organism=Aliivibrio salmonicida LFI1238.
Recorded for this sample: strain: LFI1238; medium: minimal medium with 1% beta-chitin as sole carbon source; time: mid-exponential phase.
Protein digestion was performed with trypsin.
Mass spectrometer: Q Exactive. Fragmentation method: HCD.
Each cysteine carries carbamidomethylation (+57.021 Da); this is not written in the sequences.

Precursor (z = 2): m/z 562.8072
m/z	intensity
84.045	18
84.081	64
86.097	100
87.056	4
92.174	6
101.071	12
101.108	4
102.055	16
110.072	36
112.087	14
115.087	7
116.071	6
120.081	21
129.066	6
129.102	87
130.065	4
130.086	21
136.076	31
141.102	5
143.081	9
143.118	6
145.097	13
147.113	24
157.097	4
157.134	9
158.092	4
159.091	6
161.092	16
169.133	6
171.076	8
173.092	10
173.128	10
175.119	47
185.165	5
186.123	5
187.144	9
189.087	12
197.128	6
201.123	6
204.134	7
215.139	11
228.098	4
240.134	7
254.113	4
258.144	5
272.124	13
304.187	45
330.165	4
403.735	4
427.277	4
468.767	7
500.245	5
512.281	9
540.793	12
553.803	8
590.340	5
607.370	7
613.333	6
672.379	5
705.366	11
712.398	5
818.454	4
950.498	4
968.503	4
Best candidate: TSTLDYIRR (99%)
Mods: none | Bonds covered: 4 of 8 | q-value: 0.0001 | Protein: Translation initiation factor IF-2 (infB, B6ENE2) | Residues: 406-414 | Species: Aliivibrio salmonicida | Residues the ladder does not order: T3-D5, Y6-R8
Annotation:
86.097 → Imm-L/I
112.087 → Imm-R-NH3
136.076 → Imm-Y
158.092 → y1-NH3
161.092 → a2
171.076 → b2-H2O
175.119 → y1
189.087 → b2
272.124 → b3-H2O
304.187 → y4²⁺
330.165 → int TLD
427.277 → y3-NH3
468.767 → y7²⁺
512.281 → y8²⁺
553.803 → p-H2O²⁺
590.340 → y4-NH3
607.370 → y4
705.366 → y5-NH3
818.454 → y6-NH3
950.498 → b8